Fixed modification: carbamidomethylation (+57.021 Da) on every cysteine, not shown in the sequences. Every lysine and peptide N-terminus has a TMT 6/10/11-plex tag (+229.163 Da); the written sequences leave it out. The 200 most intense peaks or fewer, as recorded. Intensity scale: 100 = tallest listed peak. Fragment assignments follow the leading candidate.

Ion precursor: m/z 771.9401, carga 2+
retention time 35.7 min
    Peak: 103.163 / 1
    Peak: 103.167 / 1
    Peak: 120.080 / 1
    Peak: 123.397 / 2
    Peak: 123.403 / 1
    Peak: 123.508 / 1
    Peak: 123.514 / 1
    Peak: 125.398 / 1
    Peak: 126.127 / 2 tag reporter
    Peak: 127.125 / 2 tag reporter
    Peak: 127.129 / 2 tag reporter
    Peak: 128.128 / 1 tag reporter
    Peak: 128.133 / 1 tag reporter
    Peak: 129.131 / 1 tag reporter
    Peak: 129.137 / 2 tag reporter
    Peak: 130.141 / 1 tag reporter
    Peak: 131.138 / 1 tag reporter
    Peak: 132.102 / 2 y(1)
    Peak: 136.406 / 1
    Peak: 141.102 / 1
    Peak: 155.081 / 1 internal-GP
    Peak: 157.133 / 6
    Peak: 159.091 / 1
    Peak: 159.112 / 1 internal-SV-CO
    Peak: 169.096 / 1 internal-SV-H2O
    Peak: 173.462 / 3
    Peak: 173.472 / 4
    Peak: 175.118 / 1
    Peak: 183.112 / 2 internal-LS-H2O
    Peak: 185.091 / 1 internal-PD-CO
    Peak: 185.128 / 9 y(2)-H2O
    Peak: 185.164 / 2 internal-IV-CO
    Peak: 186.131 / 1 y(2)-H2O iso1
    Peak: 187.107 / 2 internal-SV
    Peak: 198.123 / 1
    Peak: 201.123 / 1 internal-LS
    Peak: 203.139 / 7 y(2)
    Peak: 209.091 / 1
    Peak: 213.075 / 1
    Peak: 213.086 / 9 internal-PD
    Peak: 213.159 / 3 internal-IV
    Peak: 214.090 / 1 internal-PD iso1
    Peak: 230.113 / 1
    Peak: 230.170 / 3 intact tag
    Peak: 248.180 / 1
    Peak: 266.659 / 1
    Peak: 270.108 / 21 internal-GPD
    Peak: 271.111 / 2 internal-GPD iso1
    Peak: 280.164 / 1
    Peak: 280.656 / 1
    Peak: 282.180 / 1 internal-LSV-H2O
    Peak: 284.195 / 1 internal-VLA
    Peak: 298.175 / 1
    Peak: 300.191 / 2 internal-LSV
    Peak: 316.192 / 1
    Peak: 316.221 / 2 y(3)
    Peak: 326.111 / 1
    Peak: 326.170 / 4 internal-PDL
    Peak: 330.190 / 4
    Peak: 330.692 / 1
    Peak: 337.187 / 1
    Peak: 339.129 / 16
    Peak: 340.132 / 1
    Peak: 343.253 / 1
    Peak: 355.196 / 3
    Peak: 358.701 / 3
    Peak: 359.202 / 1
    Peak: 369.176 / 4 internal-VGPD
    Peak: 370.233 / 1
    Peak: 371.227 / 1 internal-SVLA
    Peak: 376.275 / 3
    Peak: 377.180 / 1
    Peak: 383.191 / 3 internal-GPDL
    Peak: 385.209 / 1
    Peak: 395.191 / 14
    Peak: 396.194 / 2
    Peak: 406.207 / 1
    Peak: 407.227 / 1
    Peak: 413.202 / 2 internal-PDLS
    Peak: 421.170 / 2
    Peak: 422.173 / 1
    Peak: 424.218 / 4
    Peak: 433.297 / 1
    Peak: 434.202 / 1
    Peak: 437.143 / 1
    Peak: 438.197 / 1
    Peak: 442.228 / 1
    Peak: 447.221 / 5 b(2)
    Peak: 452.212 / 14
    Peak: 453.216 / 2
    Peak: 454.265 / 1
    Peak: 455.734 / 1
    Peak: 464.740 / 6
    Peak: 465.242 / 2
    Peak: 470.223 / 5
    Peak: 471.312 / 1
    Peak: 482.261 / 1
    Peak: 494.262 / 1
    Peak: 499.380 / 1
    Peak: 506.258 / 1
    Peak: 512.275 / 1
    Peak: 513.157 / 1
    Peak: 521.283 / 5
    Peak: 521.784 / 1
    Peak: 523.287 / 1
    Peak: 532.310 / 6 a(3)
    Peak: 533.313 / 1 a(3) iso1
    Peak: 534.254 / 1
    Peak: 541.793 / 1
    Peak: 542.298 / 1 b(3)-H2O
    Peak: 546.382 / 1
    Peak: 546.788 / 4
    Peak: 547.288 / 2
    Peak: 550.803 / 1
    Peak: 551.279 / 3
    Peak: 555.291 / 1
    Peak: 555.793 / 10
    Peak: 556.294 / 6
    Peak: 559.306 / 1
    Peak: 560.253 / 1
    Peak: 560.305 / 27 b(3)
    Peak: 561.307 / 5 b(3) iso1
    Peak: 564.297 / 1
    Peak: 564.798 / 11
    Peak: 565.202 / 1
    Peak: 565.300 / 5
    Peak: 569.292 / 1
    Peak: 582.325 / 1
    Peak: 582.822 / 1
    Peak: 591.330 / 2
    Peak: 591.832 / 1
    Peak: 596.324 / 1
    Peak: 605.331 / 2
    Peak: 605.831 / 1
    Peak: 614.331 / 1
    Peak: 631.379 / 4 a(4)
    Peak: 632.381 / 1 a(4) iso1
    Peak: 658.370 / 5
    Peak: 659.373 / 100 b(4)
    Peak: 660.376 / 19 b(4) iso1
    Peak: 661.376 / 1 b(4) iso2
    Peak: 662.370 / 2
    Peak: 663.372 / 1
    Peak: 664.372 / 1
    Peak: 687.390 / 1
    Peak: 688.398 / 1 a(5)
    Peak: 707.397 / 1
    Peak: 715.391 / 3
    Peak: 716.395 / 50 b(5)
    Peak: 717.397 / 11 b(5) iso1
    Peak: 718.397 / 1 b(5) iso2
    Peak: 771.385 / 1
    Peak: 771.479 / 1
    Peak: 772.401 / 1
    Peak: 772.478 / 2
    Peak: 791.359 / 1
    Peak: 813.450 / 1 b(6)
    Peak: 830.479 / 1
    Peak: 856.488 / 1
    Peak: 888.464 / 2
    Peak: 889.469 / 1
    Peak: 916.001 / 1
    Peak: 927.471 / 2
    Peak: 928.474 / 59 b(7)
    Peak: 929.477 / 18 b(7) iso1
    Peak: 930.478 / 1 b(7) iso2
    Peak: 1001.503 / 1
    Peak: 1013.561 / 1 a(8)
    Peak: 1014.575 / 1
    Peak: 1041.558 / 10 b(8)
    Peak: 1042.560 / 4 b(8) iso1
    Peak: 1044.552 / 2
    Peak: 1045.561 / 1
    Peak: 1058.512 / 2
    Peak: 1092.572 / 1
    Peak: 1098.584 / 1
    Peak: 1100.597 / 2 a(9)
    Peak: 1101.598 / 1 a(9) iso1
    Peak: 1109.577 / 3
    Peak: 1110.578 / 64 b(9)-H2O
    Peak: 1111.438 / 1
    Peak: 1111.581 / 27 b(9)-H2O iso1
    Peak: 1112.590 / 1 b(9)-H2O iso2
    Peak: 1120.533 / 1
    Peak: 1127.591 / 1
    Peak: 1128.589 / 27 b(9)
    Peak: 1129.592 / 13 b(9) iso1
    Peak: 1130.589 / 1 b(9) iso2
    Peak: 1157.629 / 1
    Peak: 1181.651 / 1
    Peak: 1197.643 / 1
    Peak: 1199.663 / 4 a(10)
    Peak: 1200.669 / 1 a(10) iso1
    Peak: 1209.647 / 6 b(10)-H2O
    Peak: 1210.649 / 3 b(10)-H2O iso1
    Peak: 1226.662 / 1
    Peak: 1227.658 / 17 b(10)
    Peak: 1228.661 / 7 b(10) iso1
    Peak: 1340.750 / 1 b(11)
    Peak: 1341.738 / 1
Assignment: GCIVGPDLSVLAL
Conf.: 0.99
Runners-up: nothing close
Molecular formula: C66[13C]4H120N15[15N]O20S
Monoisotopic mass: 1541.8690 Da
Matched intensity: 72%
From protein: 40S ribosomal protein S6 (CTHT_0005340, G0RY43)
Protein's organism: Chaetomium thermophilum
Specificity: one end was not made by the enzyme
Order not shown by the fragments: G1-C2

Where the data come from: Origin (species): Thermochaetoides thermophila. Experimental condition: strain: CGMCC 3.17990; material: mycelium; medium: CCM medium; time: 3 days growth; temperature: 30, 50 and 55 °C mixed in one TMT set; fraction: 10. Proteolysis was carried out with trypsin. Note that the data were acquired on Q Exactive Plus with HCD fragmentation.